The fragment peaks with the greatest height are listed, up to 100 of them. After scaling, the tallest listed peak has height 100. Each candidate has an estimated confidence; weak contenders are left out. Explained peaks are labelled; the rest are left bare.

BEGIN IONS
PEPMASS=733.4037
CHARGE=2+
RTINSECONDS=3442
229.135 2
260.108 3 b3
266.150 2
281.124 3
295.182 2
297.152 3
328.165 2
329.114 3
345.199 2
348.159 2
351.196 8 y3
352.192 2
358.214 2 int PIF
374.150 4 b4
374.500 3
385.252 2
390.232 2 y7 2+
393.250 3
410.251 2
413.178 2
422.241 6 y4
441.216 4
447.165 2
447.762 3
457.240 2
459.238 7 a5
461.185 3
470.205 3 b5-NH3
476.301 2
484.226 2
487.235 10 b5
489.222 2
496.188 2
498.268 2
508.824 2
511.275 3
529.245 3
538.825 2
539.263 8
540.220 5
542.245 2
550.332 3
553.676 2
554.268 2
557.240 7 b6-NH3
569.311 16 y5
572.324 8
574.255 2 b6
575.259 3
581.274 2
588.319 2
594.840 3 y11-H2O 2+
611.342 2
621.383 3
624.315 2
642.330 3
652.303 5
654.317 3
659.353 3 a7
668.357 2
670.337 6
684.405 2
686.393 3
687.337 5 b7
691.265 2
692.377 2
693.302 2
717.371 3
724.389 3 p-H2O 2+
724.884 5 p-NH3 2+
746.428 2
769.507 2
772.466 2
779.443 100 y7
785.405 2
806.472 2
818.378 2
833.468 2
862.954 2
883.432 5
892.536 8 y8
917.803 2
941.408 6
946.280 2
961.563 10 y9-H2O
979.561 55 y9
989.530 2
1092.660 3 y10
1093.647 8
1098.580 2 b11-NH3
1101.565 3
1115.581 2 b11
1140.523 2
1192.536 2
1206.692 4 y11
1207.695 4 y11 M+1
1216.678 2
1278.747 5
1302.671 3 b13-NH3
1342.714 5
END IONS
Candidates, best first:
1. GMANLSLPIFAGFK | 80%
2. GMANLSLPLFAGFK | 15%
Mass alone cannot separate the I and L versions.
Observed mass: 1464.793 Da

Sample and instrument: Biological source: Flavobacterium johnsoniae. Digestion of the proteins employed trypsin. For these measurements the instrument was timsTOF Pro.